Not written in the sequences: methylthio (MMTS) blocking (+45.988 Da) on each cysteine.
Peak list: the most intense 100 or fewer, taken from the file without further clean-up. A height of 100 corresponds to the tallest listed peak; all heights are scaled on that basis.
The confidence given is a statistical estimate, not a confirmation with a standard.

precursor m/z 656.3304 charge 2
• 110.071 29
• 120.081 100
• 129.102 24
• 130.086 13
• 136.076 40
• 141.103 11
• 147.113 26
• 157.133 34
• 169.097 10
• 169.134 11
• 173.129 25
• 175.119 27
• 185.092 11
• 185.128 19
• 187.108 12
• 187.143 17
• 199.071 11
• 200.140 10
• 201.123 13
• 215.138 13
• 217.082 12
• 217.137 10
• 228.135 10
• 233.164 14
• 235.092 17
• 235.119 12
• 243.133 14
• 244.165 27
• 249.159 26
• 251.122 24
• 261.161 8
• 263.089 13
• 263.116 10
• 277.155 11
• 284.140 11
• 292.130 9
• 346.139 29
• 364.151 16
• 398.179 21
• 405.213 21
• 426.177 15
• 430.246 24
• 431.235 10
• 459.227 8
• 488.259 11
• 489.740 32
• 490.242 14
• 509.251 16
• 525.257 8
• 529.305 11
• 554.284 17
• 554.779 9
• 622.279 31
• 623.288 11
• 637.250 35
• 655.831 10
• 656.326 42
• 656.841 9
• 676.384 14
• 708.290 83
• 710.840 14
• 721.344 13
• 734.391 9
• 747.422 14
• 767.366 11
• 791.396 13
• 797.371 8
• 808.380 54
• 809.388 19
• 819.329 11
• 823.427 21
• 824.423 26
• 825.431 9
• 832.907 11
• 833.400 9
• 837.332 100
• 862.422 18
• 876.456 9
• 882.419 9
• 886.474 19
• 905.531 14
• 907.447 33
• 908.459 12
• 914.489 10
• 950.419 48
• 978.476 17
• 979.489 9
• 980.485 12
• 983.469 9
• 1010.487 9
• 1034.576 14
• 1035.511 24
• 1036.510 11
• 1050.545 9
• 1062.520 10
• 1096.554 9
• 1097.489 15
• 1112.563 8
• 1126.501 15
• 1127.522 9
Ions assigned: 136.076 imm. Y, 175.119 y1, 249.159 a2, 277.155 b2, 405.213 b3, 509.251 y9-H2O++, 622.279 y5, 623.288 y5 M+1, 656.326 parent++, 721.344 y6, 808.380 y7, 809.388 y7 M+1, 907.447 y8, 908.459 y8 M+1, 1035.511 y9, 1036.510 y9 M+1
Likeliest peptide: LYQVSVGQCLR [99%]
PTMs: only the fixed ones | Monoisotopic mass: 1310.6475 Da | Error: -1.0 ppm | Bonds covered: 6 of 10 | Taxon: Rattus norvegicus | Measured neutral mass: 1310.646 Da | Stretches of unproven order: L1-Y2, G7-L10

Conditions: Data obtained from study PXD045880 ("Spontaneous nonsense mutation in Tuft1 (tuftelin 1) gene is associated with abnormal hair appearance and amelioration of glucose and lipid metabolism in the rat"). The sample is from Rattus norvegicus. Sample conditions: strain: BXH6 recombinant inbred; material: liver; genotype: wild type. Proteins were proteolysed with trypsin. Precursors were fragmented using HCD; instrument: Orbitrap Exploris 480.